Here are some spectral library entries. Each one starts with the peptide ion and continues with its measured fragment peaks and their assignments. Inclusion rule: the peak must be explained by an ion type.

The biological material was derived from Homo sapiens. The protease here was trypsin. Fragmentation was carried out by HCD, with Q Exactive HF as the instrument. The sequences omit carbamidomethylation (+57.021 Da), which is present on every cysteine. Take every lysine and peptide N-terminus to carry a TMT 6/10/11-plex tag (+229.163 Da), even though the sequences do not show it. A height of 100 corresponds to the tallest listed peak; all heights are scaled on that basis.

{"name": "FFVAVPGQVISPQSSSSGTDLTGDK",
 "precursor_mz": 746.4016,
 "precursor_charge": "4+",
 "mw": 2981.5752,
 "mz": [120.081, 141.066, 155.082, 157.097, 159.077, 173.129, 183.113, 185.092, 198.124, 201.123, 216.098, 226.119, 230.170, 283.140, 295.140, 313.151, 349.244, 376.276, 377.239, 382.209, 400.183, 491.303, 495.293, 496.312, 524.307, 548.324, 582.325, 595.381, 623.376, 649.372, 666.418, 694.413, 762.456, 765.486, 793.481, 877.485, 947.555, 1035.553, 1075.615, 1383.680],
 "y": [9, 3, 8, 3, 3, 3, 3, 4, 3, 6, 3, 17, 36, 52, 5, 9, 3, 50, 13, 15, 4, 12, 3, 5, 23, 47, 3, 7, 43, 39, 4, 100, 10, 10, 79, 4, 4, 4, 8, 3],
 "label": ["immonium F", "internal GT-H2O", "internal PG", "internal SP-CO", "internal GT", "internal IS-CO", "internal IS-H2O", "internal SP", "internal PQ-CO", "internal IS", "internal QS", "internal PQ", "intact tag", "internal PGQ", "internal SPQ-H2O", "internal SPQ", "a1", "y1", "b1", "internal VPGQ", "internal SPQS", "y2", "internal PGQVI", "a2", "b2", "y3", "internal PGQVIS", "a3", "b3", "y4", "a4", "b4", "y5", "a5", "b5", "y6", "b7", "y8", "b8", "y12"]}
Match confidence: firm

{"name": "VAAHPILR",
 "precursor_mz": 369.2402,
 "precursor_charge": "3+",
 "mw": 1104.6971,
 "mz": [110.072, 112.087, 158.093, 175.119, 183.149, 199.181, 211.144, 227.176, 230.170, 249.674, 271.177, 288.203, 301.243, 304.690, 324.228, 329.238, 372.281, 384.261, 400.276, 401.289, 443.318, 471.313, 481.313, 498.340, 580.377, 608.372, 777.474],
 "y": [100, 2, 6, 30, 26, 4, 12, 2, 17, 4, 11, 17, 10, 1, 3, 29, 8, 2, 69, 18, 12, 41, 5, 29, 3, 2, 1],
 "label": ["immonium H", "immonium R-NH3", "y1-NH3", "y1", "internal PI-CO", "internal IL-CO", "internal PI", "internal IL", "intact tag", "y4++", "y2-NH3", "y2", "a1", "b4++", "internal PIL", "b1", "a2", "y3-NH3", "b2", "y3", "a3", "b3", "y4-NH3", "y4", "a4", "b4", "y7"]}
Match confidence: firm

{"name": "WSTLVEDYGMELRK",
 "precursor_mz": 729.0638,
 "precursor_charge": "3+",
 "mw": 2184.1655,
 "mz": [136.076, 159.092, 230.170, 323.234, 376.276, 388.255, 416.250, 503.281, 515.351, 563.318, 576.335, 586.318, 604.329, 620.833, 628.434, 645.461, 689.419, 699.403, 717.413, 757.477, 816.481, 945.533, 962.566, 1060.552, 1125.628, 1369.702, 1468.768],
 "y": [27, 8, 100, 7, 37, 6, 10, 6, 4, 20, 3, 5, 13, 3, 5, 4, 3, 3, 15, 5, 7, 6, 3, 10, 7, 4, 3],
 "label": ["immonium Y", "immonium W", "intact tag", "y3++", "y1", "a1", "b1", "b2", "y2-NH3", "y7++", "a3", "b3-H2O", "b3", "y8++", "y3-NH3", "y3", "a4", "b4-H2O", "b4", "y4-NH3", "b5", "b6", "y6", "b7", "y7", "y9", "y10"]}
Match confidence: firm

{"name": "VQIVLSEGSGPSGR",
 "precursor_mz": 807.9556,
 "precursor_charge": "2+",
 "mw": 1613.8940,
 "mz": [112.087, 158.092, 175.119, 230.170, 242.114, 301.244, 329.238, 399.199, 429.302, 456.220, 457.297, 473.246, 542.386, 570.382, 617.300, 669.449, 782.533, 833.374, 946.457, 998.608, 1045.527, 1158.611, 1269.648, 1286.671],
 "y": [3, 4, 15, 100, 3, 19, 22, 5, 4, 6, 31, 3, 7, 16, 16, 11, 7, 8, 9, 3, 9, 7, 3, 9],
 "label": ["immonium R-NH3", "y1-NH3", "y1", "intact tag", "internal SGP", "a1", "b1", "y4-NH3", "a2", "y5-NH3", "b2", "y5", "a3", "b3", "y7", "b4", "b5", "y9", "y10", "b7", "y11", "y12", "y13-NH3", "y13"]}
Match confidence: firm

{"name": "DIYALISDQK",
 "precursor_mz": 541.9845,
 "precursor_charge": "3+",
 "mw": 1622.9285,
 "mz": [136.076, 173.128, 175.071, 183.113, 185.056, 201.123, 203.066, 230.170, 244.093, 244.157, 345.197, 376.276, 430.286, 458.281, 486.324, 487.308, 504.334, 593.350, 619.362, 621.345, 664.387, 688.383, 692.382, 706.394, 777.471, 805.466, 819.477],
 "y": [9, 2, 3, 1, 1, 2, 3, 26, 2, 3, 25, 32, 10, 35, 5, 15, 31, 10, 11, 69, 15, 4, 100, 28, 7, 28, 3],
 "label": ["immonium Y", "internal IS-CO", "internal SD-CO", "internal IS-H2O", "internal SD-H2O", "internal IS", "internal SD", "intact tag", "internal DQ", "y2-NH3++", "b1", "y1", "a2", "b2", "y2-H2O", "y2-NH3", "y2", "a3", "y3", "b3", "a4", "y4-H2O", "b4", "y4", "a5", "b5", "y5"]}
Match confidence: firm

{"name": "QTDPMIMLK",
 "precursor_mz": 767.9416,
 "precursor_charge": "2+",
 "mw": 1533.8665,
 "mz": [201.106, 229.101, 230.170, 245.132, 330.234, 342.185, 344.128, 358.229, 376.276, 431.282, 445.176, 459.276, 473.225, 489.360, 556.293, 557.277, 574.304, 620.401, 671.357, 733.485, 774.402, 802.397, 887.487, 915.481, 961.578, 1046.524],
 "y": [4, 10, 100, 2, 16, 11, 2, 26, 34, 4, 2, 12, 5, 18, 5, 4, 79, 24, 3, 9, 9, 15, 6, 12, 37, 7],
 "label": ["internal PM-CO", "internal PM", "intact tag", "internal MI", "a1", "internal PMI", "internal DPM", "b1", "y1", "a2", "internal TDPM", "b2", "internal PMIM", "y2", "b3-H2O", "b3-NH3", "b3", "y3", "b4", "y4", "a5", "b5", "a6", "b6", "y6", "b7"]}
Match confidence: firm